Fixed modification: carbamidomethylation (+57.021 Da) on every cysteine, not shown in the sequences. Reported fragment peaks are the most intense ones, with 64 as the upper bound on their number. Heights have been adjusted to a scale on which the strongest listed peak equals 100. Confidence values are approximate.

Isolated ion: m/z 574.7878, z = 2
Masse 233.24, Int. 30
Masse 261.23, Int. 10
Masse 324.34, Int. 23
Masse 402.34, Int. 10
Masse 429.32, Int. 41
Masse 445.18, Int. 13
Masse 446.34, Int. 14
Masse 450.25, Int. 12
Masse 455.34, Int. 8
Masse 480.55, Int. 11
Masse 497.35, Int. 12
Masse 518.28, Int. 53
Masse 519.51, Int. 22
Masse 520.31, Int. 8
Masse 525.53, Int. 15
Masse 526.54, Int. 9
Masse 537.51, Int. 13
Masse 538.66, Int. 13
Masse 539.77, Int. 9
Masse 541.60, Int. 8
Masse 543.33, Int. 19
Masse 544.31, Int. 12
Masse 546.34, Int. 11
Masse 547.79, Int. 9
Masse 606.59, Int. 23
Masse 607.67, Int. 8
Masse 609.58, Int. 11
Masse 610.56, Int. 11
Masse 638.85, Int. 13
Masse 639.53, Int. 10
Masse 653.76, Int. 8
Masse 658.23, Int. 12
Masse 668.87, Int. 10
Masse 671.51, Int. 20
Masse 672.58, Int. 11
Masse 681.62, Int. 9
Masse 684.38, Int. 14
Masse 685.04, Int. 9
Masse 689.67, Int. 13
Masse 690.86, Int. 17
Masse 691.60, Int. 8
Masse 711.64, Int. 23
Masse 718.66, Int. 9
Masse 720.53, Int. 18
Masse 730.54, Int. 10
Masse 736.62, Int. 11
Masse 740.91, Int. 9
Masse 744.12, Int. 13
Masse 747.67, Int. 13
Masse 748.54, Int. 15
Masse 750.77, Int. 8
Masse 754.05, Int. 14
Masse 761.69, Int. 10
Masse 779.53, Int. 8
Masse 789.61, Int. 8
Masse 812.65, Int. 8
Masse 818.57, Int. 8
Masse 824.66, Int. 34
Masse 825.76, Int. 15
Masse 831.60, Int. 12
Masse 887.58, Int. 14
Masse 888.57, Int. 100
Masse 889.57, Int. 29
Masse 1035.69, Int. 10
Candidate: IFGCQNPFR[Label:13C(6)15N(4)] (prob. 99%)
Modifications: a heavy SILAC label on R9
Chemical formula: C45[13C]6H75N11[15N]4O13S
Mass error: +12.0 ppm
Cleavages seen: 6 of 8
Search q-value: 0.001
From protein: Midasin (Mdn1, A2ANY6)
Position in protein: 1859-1867
Organism: Mus musculus
Neutral mass: 1147.561 Da
Explained peaks:
m/z 233.24: a2
m/z 261.23: b2
m/z 429.32: y3
m/z 518.28: y8^2+
m/z 543.33: y4
m/z 606.59: b5
m/z 607.67: b5 M+1
m/z 671.51: y5
m/z 672.58: y5 M+1
m/z 720.53: b6
m/z 789.61: a7
m/z 831.60: y6
m/z 888.57: y7
m/z 889.57: y7 M+1
m/z 1035.69: y8

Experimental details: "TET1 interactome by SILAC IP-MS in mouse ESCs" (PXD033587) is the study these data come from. The sample was sourced from Mus musculus. The sample: material: embryonic stem cells; silac mix: empty vector IP (light) vs Tet1 FLAG IP (heavy). Proteolysis was carried out with trypsin. Instrument and fragmentation method: LTQ Orbitrap Velos, CID. The fragment scans are low resolution (about ±0.5 m/z).